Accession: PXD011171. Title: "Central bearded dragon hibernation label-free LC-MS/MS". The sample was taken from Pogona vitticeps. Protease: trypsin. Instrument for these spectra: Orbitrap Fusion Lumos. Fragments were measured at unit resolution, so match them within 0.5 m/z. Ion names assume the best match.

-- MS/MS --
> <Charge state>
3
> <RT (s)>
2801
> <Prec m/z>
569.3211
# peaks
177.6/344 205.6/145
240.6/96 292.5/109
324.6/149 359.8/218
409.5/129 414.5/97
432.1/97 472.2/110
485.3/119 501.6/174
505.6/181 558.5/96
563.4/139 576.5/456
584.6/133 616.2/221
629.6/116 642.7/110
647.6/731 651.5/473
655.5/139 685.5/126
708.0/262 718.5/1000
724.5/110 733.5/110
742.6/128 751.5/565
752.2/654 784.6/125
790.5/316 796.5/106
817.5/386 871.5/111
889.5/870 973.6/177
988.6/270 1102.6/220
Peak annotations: y5 = 576.5 | y6 = 647.6 | y7 = 718.5 | y7++ = 359.8 | y8 = 817.5 | y8++ = 409.5 | y10 = 973.6 | y11 = 1102.6 | y12++ = 616.2 | y13++ = 651.5 | y14++ = 708.0 | y15++ = 751.5 | y15+++ = 501.6 | b7 = 733.5 | b8 = 790.5 | b9 = 889.5 | b10 = 988.6 | y13-H2O++ = 642.7 | y15-H2O++ = 742.6 | b9-H2O = 871.5 | precursor-H2O+++ = 563.4
Ranking:
- GFSIAKEGVVAAAEKTK, probability 0.99
Molecular formula: C76H128N20O24 | Mass error: +0.3 ppm | Protein: Gamma-synuclein (SNCG, A0A6J0ULM1) | Species: Pogona vitticeps | Measured neutral mass: 1704.941 Da | Stretches of unproven order: G1-F2, A13-K17